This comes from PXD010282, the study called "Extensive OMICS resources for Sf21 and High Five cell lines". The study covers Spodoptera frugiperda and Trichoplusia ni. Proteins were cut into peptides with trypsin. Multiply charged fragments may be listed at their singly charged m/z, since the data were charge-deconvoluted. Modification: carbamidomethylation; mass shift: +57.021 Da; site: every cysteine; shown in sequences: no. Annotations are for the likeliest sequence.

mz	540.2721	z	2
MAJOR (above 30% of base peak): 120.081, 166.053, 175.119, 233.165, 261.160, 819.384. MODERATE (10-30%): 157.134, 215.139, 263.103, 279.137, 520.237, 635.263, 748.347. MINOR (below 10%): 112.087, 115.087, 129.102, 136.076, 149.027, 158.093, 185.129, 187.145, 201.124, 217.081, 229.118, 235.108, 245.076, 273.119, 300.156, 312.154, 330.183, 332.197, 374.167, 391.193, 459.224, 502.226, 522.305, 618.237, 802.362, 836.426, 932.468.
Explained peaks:
| m/z | ion |
|---|---|
| 175.119 | y1 |
| 391.193 | y3 |
| 520.237 | y4 |
| 635.263 | y5 |
| 748.347 | y6 |
| 819.384 | y7 |
| 932.468 | y8 |
| 261.160 | b2 |
| 332.197 | b3 |
| 158.093 | y1-NH3 |
| 273.119 | y2-NH3 |
| 374.167 | y3-NH3 |
| 502.226 | y4-H2O |
| 618.237 | y5-NH3 |
| 802.362 | y7-NH3 |
| 233.165 | a2 |
| 157.134 | internal LA-CO |
| 185.129 | internal LA |
| 201.124 | internal ID-CO |
| 217.081 | internal TD |
| 229.118 | internal ID |
| 245.076 | internal DE |
| 300.156 | internal AID |
| 112.087 | immonium R-NH3 |
| 120.081 | immonium F |
Peptide candidates:
1. FLAIDETDR: 0.99
Precursor mass error: +0.1 ppm; Intensity explained: 77%; Bond coverage: 7 of 8; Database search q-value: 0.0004